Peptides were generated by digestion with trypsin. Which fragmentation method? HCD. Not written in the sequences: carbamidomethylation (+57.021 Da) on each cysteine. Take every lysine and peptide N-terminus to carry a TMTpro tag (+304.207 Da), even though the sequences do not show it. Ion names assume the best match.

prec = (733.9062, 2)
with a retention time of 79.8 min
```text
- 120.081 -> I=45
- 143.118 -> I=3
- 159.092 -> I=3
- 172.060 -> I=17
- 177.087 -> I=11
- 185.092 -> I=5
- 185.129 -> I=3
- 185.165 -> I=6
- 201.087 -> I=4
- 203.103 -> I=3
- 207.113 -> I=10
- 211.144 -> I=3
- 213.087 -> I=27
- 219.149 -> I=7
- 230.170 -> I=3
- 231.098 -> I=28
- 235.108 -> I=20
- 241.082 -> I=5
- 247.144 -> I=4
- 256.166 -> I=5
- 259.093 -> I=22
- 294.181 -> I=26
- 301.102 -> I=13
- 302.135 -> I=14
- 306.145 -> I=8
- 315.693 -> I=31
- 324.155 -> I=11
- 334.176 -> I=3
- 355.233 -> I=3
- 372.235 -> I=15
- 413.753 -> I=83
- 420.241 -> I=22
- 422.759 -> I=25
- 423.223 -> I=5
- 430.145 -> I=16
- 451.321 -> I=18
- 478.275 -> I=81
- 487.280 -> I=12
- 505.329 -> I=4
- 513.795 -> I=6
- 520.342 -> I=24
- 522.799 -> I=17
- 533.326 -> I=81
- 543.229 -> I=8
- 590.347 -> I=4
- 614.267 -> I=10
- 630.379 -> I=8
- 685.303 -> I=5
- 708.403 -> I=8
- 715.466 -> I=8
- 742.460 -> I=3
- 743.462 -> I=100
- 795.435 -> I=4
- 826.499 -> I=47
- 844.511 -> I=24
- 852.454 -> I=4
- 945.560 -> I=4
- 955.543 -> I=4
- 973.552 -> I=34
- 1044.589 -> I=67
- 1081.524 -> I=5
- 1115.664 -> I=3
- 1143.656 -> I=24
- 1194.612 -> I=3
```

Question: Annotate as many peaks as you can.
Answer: 177.087 = y2; 324.155 = y3; 423.223 = y4; 420.241 = b1; 533.326 = b2; 630.379 = b3; 743.462 = b4; 844.511 = b5; 973.552 = b6; 1044.589 = b7; 1143.656 = b8; 306.145 = y3-H2O; 826.499 = b5-H2O; 955.543 = b6-H2O; 505.329 = a2; 715.466 = a4; 945.560 = a6; 1115.664 = a8; 201.087 = internal EA; 203.103 = internal TE-CO; 207.113 = internal FS-CO; 211.144 = internal LP; 213.087 = internal TE-H2O; 219.149 = internal VF-CO; 231.098 = internal TE; 235.108 = internal FS; 247.144 = internal VF; 302.135 = internal TEA; 334.176 = internal VFS; 120.081 = imm. F

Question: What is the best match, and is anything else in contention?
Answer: DLPITEAVFSA (confident)

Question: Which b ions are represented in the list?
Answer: b1, b2, b3, b4, b5, b6, b7 and b8.

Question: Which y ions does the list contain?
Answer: y2, y3 and y4.

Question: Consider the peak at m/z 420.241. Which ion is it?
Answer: The signal at m/z 420.241 corresponds to b1, namely the first residue (D), charge 1+.

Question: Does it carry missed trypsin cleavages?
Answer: There are none.